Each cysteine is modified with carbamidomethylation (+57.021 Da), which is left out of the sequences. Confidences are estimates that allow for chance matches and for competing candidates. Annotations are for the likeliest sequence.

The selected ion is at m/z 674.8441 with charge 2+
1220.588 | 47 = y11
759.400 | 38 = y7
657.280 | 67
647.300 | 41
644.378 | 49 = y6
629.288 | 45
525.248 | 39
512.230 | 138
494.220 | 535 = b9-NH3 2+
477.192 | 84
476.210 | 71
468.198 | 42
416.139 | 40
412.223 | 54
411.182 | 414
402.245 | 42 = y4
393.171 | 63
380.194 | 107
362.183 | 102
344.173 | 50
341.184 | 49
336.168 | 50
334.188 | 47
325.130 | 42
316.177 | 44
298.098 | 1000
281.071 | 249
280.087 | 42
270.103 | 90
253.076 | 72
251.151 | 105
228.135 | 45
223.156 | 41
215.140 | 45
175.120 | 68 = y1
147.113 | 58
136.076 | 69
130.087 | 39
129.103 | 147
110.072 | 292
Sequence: KGEQFDIEGAVR (0.90)
Mods: none; Formula: C58H93N17O20; Theoretical neutral mass: 1347.6783 Da; Matched intensity: 17%; Bond coverage: 5 of 11; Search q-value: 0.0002; Protein: Ribokinase (NCU04339, Q7RX37); Protein positions: 312-323; Organism: Neurospora crassa; Observed mass: 1347.674 Da; Stretches of unproven order: G2-F5, I7-E8, G9-V11

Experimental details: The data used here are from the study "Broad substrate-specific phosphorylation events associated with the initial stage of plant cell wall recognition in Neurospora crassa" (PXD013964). Origin (species): Neurospora crassa. Sample conditions: strain: FGSC 2489; genotype: wild type; medium: Vogel's salts, pre-grown on 2% sucrose; treatment: cellobiose; dose: 0.5%; time: 2 minute. The peptides result from digestion with trypsin. Instrument of acquisition: Q Exactive.